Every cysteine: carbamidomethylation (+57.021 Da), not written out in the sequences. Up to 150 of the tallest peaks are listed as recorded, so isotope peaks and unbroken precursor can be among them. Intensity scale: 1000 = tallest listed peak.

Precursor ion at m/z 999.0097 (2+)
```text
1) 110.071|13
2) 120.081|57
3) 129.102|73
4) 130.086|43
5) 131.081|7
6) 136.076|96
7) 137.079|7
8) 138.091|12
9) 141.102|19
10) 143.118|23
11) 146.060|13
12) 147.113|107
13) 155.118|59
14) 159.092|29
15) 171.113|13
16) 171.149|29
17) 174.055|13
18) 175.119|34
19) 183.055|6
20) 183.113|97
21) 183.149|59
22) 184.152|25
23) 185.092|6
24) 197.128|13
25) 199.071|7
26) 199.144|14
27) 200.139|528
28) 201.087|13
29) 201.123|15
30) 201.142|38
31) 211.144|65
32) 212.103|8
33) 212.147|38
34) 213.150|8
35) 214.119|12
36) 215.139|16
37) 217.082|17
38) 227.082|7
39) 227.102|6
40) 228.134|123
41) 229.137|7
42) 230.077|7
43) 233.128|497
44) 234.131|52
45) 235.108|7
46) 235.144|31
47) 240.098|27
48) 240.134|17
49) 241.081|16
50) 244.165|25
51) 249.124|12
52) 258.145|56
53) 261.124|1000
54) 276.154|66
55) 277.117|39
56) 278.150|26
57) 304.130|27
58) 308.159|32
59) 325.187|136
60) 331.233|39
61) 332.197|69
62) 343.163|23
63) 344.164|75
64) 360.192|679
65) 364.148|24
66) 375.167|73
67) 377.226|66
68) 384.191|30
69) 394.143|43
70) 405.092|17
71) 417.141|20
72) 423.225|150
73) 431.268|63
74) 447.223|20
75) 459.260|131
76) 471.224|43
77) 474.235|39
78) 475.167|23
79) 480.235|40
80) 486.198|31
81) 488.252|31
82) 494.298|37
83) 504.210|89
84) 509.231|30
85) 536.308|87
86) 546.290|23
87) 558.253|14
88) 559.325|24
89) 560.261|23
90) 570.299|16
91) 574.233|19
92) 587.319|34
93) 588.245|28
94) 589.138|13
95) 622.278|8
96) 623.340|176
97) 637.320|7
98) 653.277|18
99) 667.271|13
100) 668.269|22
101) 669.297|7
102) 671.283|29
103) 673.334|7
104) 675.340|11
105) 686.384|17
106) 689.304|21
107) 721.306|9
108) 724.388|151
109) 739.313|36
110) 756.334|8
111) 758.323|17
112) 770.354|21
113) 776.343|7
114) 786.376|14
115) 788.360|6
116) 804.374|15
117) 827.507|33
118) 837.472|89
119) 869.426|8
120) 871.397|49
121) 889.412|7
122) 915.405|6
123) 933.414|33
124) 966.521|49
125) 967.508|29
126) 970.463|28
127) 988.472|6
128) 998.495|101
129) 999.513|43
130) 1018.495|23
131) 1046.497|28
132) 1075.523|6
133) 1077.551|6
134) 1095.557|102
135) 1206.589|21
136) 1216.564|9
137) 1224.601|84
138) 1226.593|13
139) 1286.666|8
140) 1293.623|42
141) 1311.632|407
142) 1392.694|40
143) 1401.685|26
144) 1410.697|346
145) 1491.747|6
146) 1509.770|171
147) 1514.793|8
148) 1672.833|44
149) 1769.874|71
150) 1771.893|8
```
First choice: NLPYVVSEEELTSLFEK (0.99)
Formula: C91H141N19O31
Calculated mass: 1996.0041 Da
Precursor mass error: +0.4 ppm
Bond coverage: 15 of 16
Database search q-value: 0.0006
Precursor neutral mass: 1996.005 Da
Stretches of unproven order: N1-L2
Fragment assignments: 120.081 F immonium, 129.102 y1-H2O, 130.086 y1-NH3, 136.076 Y immonium, 137.079 Y immonium iso1, 147.113 y1, 171.149 internal-VV-CO, 183.113 internal-SL-H2O, 183.149 internal-LP-CO, 197.128 internal-LT-H2O, 199.071 internal-SE-H2O, 199.144 internal-VV, 200.139 a2, 201.123 internal-SL, 201.142 a2 iso1, 211.144 internal-LP, 215.139 internal-LT, 217.082 internal-SE, 228.134 b2, 229.137 b2 iso1, 233.128 internal-PY-CO, 234.131 internal-PY-CO iso1, 249.124 internal-FE-CO, 258.145 y2-H2O, 261.124 internal-PY, 276.154 y2, 277.117 internal-FE, 308.159 b3-NH3, 325.187 b3, 360.192 internal-PYV, 423.225 y3, 459.260 internal-PYVV, 471.224 b4-NH3, 475.167 internal-SEEE, 488.252 b4, 536.308 y4, 546.290 internal-PYVVS, 559.325 a5, 587.319 b5, 623.340 y5, 686.384 b6, 724.388 y6, 837.472 y7, 966.521 y8, 1077.551 y9-H2O, 1095.557 y9, 1206.589 y10-H2O, 1224.601 y10, 1293.623 y11-H2O, 1311.632 y11, 1392.694 y12-H2O, 1410.697 y12, 1491.747 y13-H2O, 1509.770 y13, 1672.833 y14, 1769.874 y15

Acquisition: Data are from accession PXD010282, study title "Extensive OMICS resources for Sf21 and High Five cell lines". The study covers Spodoptera frugiperda and Trichoplusia ni. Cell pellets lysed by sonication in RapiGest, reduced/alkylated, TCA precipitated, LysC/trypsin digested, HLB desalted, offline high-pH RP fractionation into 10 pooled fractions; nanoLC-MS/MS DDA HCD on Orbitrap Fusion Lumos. Enzyme used for proteolysis: trypsin. The peak lists were processed by MaxQuant, which moves fragments of known charge to their 1+ m/z.